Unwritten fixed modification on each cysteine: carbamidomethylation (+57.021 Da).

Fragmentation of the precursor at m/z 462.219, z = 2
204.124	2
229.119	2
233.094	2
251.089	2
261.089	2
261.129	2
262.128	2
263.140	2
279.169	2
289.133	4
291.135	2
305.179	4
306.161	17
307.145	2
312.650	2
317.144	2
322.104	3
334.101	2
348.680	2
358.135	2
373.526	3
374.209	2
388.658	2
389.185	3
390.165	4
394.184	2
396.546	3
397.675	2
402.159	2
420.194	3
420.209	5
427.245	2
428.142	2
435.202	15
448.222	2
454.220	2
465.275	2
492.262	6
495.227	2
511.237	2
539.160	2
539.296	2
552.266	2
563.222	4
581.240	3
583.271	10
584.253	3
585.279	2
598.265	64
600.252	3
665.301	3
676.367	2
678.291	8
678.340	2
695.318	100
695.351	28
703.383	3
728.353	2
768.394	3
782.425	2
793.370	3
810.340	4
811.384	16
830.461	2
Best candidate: LDPYEMR
P(correct): 99%
Other contenders: none in contention
PTMs: none | Formula: C40H62N10O13S | Calculated monoisotopic mass: 922.4219 Da | Share of listed intensity explained: 57% | Protein: Helicase HerA-like C-terminal domain-containing protein (BruAb1_0585, Q57EH1) | Protein positions: 93-99 | Organism: Brucella abortus | Neutral mass: 922.423 Da | Stretches of unproven order: M6-R7
Matched peaks: 695.318: y5, 598.265: y4, 306.161: y2, 435.202: y3, 678.291: y5-NH3, 810.340: y6, 390.165: internal PYE, 289.133: y2-NH3, 581.240: y4-NH3, 233.094: internal EM-CO, 261.089: internal EM, 229.119: b2
Probable co-eluting peptide: LDIYDTGK, charge 2, m/z 462.74; its peaks: 305.179: y3, 420.209: y4, 583.271: y5, 811.384: y7

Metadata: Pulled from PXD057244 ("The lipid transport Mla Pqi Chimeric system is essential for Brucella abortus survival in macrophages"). Organism of origin: Brucella abortus. Sample conditions: material: cell lysate; extract: Strep-tag affinity pull-down of MpcA (MagStrep XT beads). The protein sample was treated with trypsin for digestion. Acquisition was done on timsTOF Pro.